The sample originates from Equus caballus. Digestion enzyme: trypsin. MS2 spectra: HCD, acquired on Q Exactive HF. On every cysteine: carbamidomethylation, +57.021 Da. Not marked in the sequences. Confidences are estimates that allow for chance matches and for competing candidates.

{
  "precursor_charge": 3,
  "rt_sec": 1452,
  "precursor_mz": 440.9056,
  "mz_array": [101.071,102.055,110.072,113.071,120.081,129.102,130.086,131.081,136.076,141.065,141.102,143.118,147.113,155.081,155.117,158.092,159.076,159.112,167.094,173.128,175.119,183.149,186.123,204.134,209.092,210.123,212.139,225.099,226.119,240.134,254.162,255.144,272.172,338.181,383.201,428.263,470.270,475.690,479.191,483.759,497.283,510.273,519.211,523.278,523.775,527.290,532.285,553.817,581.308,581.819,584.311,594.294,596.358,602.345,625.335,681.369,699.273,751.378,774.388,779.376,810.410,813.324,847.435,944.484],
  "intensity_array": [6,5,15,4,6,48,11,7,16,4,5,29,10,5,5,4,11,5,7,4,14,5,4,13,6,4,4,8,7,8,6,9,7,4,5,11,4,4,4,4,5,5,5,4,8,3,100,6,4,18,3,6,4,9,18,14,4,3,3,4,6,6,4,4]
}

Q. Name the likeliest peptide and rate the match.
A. ASVPREPGGPTPR - secure

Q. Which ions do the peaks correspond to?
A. 102.055 Imm-E, 131.081 a2, 141.065 b2-H2O, 155.081 int PG, 158.092 y1-NH3, 159.076 b2, 175.119 y1, 240.134 b3-H2O, 254.162 y2-H2O, 255.144 y2-NH3, 272.172 y2, 383.201 int PRE, 470.270 y4, 483.759 y9^2, 523.278 y10-H2O^2, 523.775 y10-NH3^2, 527.290 y5, 532.285 y10^2, 581.819 y11^2, 584.311 y6, 625.335 y12^2, 681.369 y7, 810.410 y8

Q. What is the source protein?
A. Phosphoribosylformylglycinamidine synthase (PFAS, F7DW21), residues 1108 to 1120.